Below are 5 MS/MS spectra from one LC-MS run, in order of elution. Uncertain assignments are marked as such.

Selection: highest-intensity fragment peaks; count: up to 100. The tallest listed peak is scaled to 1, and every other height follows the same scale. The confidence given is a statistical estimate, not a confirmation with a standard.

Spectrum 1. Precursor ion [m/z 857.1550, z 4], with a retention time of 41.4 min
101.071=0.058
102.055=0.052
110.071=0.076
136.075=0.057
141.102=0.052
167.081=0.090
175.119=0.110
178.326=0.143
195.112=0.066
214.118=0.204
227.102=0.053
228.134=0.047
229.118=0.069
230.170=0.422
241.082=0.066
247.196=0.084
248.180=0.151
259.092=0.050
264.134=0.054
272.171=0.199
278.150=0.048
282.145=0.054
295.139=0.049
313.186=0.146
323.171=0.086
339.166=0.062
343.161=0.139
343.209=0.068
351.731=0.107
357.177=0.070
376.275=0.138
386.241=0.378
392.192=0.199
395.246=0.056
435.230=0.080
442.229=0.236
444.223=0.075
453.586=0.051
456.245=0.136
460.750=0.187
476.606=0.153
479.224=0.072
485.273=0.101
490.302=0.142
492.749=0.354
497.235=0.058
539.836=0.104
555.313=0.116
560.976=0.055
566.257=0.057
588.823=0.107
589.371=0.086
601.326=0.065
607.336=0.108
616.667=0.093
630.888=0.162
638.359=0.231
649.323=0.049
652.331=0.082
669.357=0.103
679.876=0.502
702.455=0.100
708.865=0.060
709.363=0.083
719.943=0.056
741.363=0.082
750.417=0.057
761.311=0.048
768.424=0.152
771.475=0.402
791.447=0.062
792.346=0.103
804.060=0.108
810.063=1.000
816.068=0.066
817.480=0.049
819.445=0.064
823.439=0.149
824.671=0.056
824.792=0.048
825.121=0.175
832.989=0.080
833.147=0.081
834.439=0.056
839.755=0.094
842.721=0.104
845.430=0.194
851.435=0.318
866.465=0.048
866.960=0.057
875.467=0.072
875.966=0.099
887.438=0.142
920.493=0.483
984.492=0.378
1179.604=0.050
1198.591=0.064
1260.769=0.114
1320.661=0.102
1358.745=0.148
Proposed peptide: [TMT6plex]-K[TMT6plex]DS[Phospho]PPLVT[Phospho]PPQS[Phospho]PPSSQPPAM[Oxidation]TQAPR, probability 65%; [TMT6plex]-K[TMT6plex]DS[Phospho]PPLVT[Phospho]PPQSPPS[Phospho]SQPPAM[Oxidation]TQAPR, probability 10%; [TMT6plex]-K[TMT6plex]DS[Phospho]PPLVT[Phospho]PPQSPPSS[Phospho]QPPAM[Oxidation]TQAPR, probability 10%
The doubt is over which residue is modified.
Protein match: Smoothelin-like protein 2 (Smtnl2, Q8CI12)
Location: 263-288
Measured neutral mass: 3424.591 Da
Annotated peaks (first sequence): 101.071 is Q immonium, 175.119 is y1, 230.170 is tag ion, 264.134 is internal PPS-H2O, 272.171 is y2, 278.150 is y5-NH3^2+, 282.145 is internal PPS, 323.171 is internal PPQ, 343.209 is y3, 351.731 is b2^2+, 386.241 is b3-H3PO4^2+, 435.230 is b3^2+, 444.223 is y8^2+, 460.750 is y9-CH4SO^2+, 492.749 is y9^2+, 497.235 is internal PPSSQ, 539.836 is b6-H3PO4^2+, 588.823 is b6^2+, 589.371 is b7-H3PO4^2+, 638.359 is b7^2+, 679.876 is b8-H3PO4^2+, 702.455 is b2, 771.475 is b3-H3PO4, 823.439 is y8-CH4SO, 851.435 is b3-H2O, 887.438 is y8, 920.493 is y9-CH4SO, 984.492 is y9, 1358.745 is b8-H3PO4

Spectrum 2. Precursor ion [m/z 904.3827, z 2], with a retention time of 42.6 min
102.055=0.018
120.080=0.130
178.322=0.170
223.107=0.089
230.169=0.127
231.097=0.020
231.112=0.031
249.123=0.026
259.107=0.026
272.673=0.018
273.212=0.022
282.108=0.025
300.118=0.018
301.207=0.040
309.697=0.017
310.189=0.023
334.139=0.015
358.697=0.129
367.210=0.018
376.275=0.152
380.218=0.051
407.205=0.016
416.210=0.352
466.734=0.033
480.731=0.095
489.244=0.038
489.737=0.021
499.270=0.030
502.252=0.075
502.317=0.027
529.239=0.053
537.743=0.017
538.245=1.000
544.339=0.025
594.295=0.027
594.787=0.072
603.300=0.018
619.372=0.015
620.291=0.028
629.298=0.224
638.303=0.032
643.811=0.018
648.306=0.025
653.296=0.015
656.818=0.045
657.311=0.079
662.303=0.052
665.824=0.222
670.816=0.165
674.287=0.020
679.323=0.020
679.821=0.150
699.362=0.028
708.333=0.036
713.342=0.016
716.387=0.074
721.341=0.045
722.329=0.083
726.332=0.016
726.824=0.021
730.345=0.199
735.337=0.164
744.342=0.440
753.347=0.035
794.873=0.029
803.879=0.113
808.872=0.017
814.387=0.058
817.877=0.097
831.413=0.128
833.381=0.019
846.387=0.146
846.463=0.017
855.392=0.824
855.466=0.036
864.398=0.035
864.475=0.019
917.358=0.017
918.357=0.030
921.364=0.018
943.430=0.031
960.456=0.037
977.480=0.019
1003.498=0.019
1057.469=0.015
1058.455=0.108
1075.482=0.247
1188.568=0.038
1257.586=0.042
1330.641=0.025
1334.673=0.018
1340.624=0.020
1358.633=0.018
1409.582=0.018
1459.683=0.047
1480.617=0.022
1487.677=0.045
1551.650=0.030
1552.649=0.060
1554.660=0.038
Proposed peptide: [TMT6plex]-ASRGDDEDIS[Phospho]TEFG, probability 70%; [TMT6plex]-ASRGDDEDIST[Phospho]EFG, probability 30%
The doubt is over which residue is modified.
Protein match: Histidine-rich calcium-binding protein (Hrc, Q9WVE4)
Location: 465-478
Measured neutral mass: 1806.751 Da
Annotated peaks (first sequence): 102.055 is E immonium, 120.080 is F immonium, 223.107 is y2, 230.169 is tag ion, 231.097 is internal TE, 273.212 is a1, 301.207 is b1, 334.139 is y3-H2O, 480.731 is b7^2+, 529.239 is b8-H2O^2+, 538.245 is b8^2+, 544.339 is b3, 594.787 is b9^2+, 629.298 is b10-H3PO4^2+, 679.821 is b11-H3PO4^2+, 699.362 is b5-NH3, 716.387 is b5, 744.342 is b12-H3PO4^2+, 814.387 is b6-NH3, 817.877 is b13-H3PO4^2+, 831.413 is b6, 855.392 is precursor-H3PO4^2+, 943.430 is b7-NH3, 960.456 is b7, 1057.469 is b8-H2O, 1058.455 is b8-NH3, 1075.482 is b8, 1188.568 is b9, 1257.586 is b10-H3PO4, 1358.633 is b11-H3PO4, 1409.582 is y13-H3PO4, 1487.677 is b12-H3PO4

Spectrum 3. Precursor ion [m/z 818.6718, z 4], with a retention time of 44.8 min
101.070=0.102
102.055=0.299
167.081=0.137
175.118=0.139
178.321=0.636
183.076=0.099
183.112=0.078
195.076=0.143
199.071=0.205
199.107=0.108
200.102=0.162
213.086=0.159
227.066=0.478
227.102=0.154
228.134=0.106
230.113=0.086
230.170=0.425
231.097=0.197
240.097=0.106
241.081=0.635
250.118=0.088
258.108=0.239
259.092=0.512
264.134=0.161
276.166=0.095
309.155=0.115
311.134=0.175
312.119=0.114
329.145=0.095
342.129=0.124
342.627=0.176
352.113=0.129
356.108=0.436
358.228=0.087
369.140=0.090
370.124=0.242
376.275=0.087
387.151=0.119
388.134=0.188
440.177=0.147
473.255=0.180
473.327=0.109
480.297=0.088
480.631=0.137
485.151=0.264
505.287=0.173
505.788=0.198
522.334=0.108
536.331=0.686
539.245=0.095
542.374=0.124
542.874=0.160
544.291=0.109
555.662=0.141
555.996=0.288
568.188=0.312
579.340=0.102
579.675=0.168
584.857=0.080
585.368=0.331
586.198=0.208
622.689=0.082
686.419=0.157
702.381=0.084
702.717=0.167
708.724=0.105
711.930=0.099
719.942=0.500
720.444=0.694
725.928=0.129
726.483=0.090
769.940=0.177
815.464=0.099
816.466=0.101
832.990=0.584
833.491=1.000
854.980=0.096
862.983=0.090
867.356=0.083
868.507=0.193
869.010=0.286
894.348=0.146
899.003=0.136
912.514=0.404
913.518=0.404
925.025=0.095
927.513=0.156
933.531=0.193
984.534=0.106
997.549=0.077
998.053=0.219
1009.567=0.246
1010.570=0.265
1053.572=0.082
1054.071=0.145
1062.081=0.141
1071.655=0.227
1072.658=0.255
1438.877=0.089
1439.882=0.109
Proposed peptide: [TMT6plex]-QDAIGK[TMT6plex]PPPSSTSAGNQS[Phospho]PPETPVLTR isolated at M+1, probability 45%; [TMT6plex]-QDAIGK[TMT6plex]PPPSSTSAGN[Deamidated]QS[Phospho]PPETPVLTR, probability 40%
The extra dalton could be deamidation or an isotope peak.
Protein match: Protein kinase C binding protein 1 (Zmynd8, Q80Y82)
Location: 766-792
Measured neutral mass: 3270.658 Da (M+1 peak)
Annotated peaks (first sequence): 101.070 is Q immonium, 102.055 is E immonium, 175.118 is y1, 230.170 is tag ion, 276.166 is y2, 358.228 is b1, 473.255 is b2, 505.287 is y9^2+, 505.788 is y9^2+ isotope, 536.331 is b6^2+, 544.291 is b3, 584.857 is b7^2+, 585.368 is y5, 686.419 is y6, 815.464 is y7, 816.466 is y7 isotope, 862.983 is b13^2+, 912.514 is y8, 913.518 is y8 isotope, 1009.567 is y9, 1010.570 is y9 isotope, 1071.655 is b6, 1072.658 is b6 isotope

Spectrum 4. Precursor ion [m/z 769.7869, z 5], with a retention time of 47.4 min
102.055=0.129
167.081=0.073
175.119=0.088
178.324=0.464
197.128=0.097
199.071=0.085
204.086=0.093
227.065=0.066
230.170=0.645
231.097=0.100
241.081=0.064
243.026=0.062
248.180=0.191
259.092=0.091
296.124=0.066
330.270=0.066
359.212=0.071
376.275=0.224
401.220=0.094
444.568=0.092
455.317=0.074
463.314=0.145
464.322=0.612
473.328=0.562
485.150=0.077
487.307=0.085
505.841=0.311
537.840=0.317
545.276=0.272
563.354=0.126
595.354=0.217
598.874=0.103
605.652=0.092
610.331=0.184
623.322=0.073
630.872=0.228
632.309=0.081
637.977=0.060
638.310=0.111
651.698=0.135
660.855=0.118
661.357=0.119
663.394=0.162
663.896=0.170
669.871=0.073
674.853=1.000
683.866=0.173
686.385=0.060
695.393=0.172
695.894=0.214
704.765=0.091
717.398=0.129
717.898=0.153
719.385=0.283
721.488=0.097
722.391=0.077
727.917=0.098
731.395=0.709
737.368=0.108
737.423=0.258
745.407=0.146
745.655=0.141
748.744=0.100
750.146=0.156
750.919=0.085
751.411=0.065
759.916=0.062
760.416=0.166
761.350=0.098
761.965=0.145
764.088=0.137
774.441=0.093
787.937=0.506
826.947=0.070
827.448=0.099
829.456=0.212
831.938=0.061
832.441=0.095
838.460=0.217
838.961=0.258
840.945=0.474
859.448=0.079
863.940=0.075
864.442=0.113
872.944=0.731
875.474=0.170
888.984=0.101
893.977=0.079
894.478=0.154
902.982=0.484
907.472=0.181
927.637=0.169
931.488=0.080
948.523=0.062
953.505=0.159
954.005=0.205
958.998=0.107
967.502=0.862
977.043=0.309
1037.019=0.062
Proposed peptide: [TMT6plex]-Q[Deamidated]ADSETK[TMT6plex]EIIT[Phospho]EEPSEEEADM[Oxidation]PK[TMT6plex]PK[TMT6plex], probability 85%
Intensity explained: 45%
Protein match: Nucleolar RNA helicase 2 (Ddx21, Q9JIK5)
Location: 104-128
Measured neutral mass: 3843.898 Da
Annotated peaks: 102.055 is E immonium, 230.170 is tag ion, 359.212 is b1, 376.275 is y1, 455.317 is y2-H2O, 464.322 is y4^2+, 473.328 is y2, 505.841 is y5-CH4SO^2+, 537.840 is y5^2+, 545.276 is b3, 563.354 is y6-CH4SO^2+, 595.354 is y6^2+, 598.874 is y7-CH4SO^2+, 610.331 is b7^2+, 630.872 is y7^2+, 632.309 is b4, 663.394 is y8-CH4SO^2+, 663.896 is y8-CH4SO^2+ isotope, 674.853 is b8^2+, 686.385 is y8-H2O^2+, 695.393 is y8^2+, 695.894 is y8^2+ isotope, 717.398 is internal ETK[TMT6plex]E, 722.391 is b9-H2O^2+, 727.917 is y9-CH4SO^2+, 731.395 is b9^2+, 759.916 is y9^2+, 761.350 is b5, 787.937 is b10^2+, 829.456 is b11-H3PO4^2+, 893.977 is b12-H3PO4^2+, 894.478 is b12-H3PO4^2+ isotope, 907.472 is y12-H2O^2+, 927.637 is y4

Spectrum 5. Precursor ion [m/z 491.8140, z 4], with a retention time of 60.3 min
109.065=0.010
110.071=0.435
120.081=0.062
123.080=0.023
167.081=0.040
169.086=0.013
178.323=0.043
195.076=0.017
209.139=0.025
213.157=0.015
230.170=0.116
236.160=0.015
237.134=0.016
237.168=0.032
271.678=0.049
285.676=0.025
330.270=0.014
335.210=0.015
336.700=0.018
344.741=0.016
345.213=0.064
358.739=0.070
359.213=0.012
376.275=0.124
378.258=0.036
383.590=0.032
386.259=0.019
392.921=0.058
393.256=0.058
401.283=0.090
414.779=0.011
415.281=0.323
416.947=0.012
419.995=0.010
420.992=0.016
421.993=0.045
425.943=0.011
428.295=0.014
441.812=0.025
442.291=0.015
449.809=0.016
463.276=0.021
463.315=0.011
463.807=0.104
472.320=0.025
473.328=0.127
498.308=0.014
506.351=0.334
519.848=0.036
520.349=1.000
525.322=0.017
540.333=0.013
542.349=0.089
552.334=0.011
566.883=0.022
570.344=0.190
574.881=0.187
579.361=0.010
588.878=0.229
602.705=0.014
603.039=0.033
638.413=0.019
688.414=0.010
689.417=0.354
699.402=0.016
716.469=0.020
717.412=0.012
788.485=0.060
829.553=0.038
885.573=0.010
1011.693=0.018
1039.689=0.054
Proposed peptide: [TMT6plex]-EK[TMT6plex]IPLHVFS[Dehydrated]PK[TMT6plex], probability 90%
Intensity explained: 71%
Measured neutral mass: 1963.227 Da
Annotated peaks: 110.071 is H immonium, 120.081 is F immonium, 167.081 is internal S[Dehydrated]P, 209.139 is internal HV-CO, 230.170 is tag ion, 237.134 is internal HV, 237.168 is y2^2+, 271.678 is y3^2+, 336.700 is y4-NH3^2+, 345.213 is y4^2+, 358.739 is b2^2+, 359.213 is b1, 376.275 is y1, 392.921 is b6^3+, 393.256 is b6^3+ isotope, 415.281 is b3^2+, 425.943 is b7^3+, 463.276 is y6^2+, 463.807 is b4^2+, 473.328 is y2, 520.349 is b5^2+, 525.322 is y3-NH3, 542.349 is y3, 588.878 is b6^2+, 638.413 is b7^2+, 689.417 is y4, 716.469 is b2, 788.485 is y5, 829.553 is b3, 1011.693 is a5, 1039.689 is b5

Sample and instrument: Sample from Mus musculus. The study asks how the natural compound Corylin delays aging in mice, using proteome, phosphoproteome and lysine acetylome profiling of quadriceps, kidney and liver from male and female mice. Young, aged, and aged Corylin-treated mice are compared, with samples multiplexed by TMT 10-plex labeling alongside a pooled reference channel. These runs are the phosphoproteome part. The peptides result from digestion with trypsin. Which instrument? Orbitrap Fusion Lumos.